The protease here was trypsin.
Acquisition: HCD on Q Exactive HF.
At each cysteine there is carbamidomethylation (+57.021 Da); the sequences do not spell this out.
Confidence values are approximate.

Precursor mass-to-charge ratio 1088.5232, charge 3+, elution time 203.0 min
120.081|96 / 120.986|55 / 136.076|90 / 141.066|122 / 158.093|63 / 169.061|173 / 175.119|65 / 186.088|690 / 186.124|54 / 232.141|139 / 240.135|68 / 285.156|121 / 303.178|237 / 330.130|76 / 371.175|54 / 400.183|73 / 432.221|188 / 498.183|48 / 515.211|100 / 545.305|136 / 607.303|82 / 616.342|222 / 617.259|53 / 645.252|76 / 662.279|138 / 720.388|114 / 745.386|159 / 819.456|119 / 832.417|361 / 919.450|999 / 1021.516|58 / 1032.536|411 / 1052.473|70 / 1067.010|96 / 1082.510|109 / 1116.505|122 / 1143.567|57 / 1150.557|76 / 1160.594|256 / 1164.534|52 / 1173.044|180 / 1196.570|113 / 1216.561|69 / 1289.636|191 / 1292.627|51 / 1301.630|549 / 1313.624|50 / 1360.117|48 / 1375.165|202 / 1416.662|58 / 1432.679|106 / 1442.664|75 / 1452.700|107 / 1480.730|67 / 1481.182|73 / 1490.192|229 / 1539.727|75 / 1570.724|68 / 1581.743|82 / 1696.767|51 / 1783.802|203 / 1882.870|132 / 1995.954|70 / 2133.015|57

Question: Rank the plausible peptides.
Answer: ANVDDFPLCVHLVSDEYEQLSSEALEAGR [secure, 99%]

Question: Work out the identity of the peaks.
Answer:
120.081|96 imm. F / 120.986|55 none / 136.076|90 imm. Y / 141.066|122 none / 158.093|63 a2 / 169.061|173 b2-NH3 / 175.119|65 y1 / 186.088|690 b2 / 186.124|54 none / 232.141|139 y2 / 240.135|68 none / 285.156|121 b3 / 303.178|237 y3 / 330.130|76 internal VDD / 371.175|54 internal PLC / 400.183|73 b4 / 432.221|188 y4 / 498.183|48 b5-NH3 / 515.211|100 b5 / 545.305|136 y5 / 607.303|82 internal PLCVH / 616.342|222 y6 / 617.259|53 none / 645.252|76 b6-NH3 / 662.279|138 b6 / 720.388|114 internal PLCVHL / 745.386|159 y7 / 819.456|119 none / 832.417|361 y8 / 919.450|999 y9 / 1021.516|58 none / 1032.536|411 y10 / 1052.473|70 b18++ / 1067.010|96 y19++ / 1082.510|109 prec-H2O+++ / 1116.505|122 b19++ / 1143.567|57 y11-NH3 / 1150.557|76 none / 1160.594|256 y11 / 1164.534|52 b20-NH3++ / 1173.044|180 b20++ / 1196.570|113 y21++ / 1216.561|69 b21++ / 1289.636|191 y12 / 1292.627|51 y23-H2O++ / 1301.630|549 y23++ / 1313.624|50 none / 1360.117|48 b24++ / 1375.165|202 y24++ / 1416.662|58 b25++ / 1432.679|106 y25++ / 1442.664|75 none / 1452.700|107 y13 / 1480.730|67 b13 / 1481.182|73 b26++ / 1490.192|229 y26++ / 1539.727|75 y27++ / 1570.724|68 none / 1581.743|82 y14 / 1696.767|51 y15 / 1783.802|203 y16 / 1882.870|132 y17 / 1995.954|70 y18 / 2133.015|57 y19

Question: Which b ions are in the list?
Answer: b2, b3, b4, b5, b6, b13, b18, b19, b20, b21, b24, b25 and b26.